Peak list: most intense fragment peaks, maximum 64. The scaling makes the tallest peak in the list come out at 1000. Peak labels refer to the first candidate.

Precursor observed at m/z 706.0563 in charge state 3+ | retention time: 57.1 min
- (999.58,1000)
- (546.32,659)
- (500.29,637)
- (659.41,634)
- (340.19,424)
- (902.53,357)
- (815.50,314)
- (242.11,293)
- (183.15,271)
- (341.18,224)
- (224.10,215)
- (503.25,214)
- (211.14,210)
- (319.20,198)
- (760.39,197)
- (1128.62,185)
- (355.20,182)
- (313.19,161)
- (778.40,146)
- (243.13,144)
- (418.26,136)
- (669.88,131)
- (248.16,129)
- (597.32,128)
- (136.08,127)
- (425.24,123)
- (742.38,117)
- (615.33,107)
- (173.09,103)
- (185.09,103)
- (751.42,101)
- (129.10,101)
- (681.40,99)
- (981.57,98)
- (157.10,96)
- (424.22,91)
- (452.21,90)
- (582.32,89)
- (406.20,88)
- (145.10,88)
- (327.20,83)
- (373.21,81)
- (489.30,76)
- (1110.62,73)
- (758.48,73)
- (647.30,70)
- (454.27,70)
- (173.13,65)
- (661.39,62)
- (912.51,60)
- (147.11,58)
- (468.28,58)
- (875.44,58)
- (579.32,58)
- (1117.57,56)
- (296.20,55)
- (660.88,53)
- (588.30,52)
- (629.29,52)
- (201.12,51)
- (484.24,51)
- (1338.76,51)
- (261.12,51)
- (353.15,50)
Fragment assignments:
- 147.11: y1
- 248.16: y2
- 319.20: y3
- 418.26: y4
- 489.30: y5
- 546.32: y6
- 659.41: y7
- 758.48: y8
- 815.50: y9
- 902.53: y10
- 999.58: y11
- 500.29: y11++
- 1128.62: y12
- 1338.76: y14
- 669.88: y14++
- 751.42: y15++
- 173.09: b2
- 373.21: b4
- 615.33: b6
- 778.40: b7
- 1117.57: b10
- 129.10: y1-H2O
- 201.12: y4-NH3++
- 981.57: y11-H2O
- 1110.62: y12-H2O
- 660.88: y14-H2O++
- 242.11: b3-H2O
- 355.20: b4-H2O
- 468.28: b5-H2O
- 597.32: b6-H2O
- 760.39: b7-H2O
- 145.10: a2
- 157.10: internal GV
- 183.15: internal PI-CO
- 185.09: internal PS
- 211.14: internal PI
- 243.13: internal LE
- 261.12: internal YP
- 327.20: internal GVLG
- 340.19: internal PIE
- 341.18: internal PSGV
- 406.20: internal LEY
- 454.27: internal PSGVL
- 503.25: internal LEYP
- 136.08: Imm-Y
Possible identities:
* ATSILEYPIEPSGVLGAVATK - 99%
Molecular formula: C96H158N22O31 | Monoisotopic mass: 2115.1463 Da | Precursor error: +0.3 ppm | Share of listed intensity explained: 84% | Bonds covered: 16 of 20 | From protein: KH domain-containing RNA-binding protein QKI (QKI, Q96PU8) | Location: 297-317 | Species: Homo sapiens | Measured neutral mass: 2115.147 Da | Order not shown by the fragments: A1-T2, S3-I4, L5-E6, P8-I9

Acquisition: The specimen is from Homo sapiens. The peptide ions were fragmented by HCD.